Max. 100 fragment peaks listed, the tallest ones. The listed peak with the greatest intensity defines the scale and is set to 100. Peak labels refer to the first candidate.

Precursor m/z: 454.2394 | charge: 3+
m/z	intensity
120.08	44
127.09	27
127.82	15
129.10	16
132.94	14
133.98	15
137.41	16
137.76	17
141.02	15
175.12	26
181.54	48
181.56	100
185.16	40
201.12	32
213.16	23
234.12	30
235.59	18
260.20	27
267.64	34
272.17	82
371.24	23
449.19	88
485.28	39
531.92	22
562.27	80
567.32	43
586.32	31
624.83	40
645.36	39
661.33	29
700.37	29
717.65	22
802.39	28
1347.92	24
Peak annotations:
immonium F: 120.08
a1: 127.09
y1: 175.12
internal-IV-CO: 185.16
internal-IV: 213.16
y2: 272.17
y3: 371.24
b3: 449.19
y4: 485.28
b4: 562.27
y5: 586.32
b5: 661.33
y6: 700.37
Proposed peptides:
- (+57.02)-PM(+15.99)FIVNTNVPR 65%
- (+57.02)-P(+15.99)MFIVNTNVPR 10%
Positional isomers that this scan does not fully resolve.

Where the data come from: Source organism: Mus musculus. Peptides were produced with trypsin as the protease. Data were collected with HCD fragmentation on LTQ Orbitrap Elite.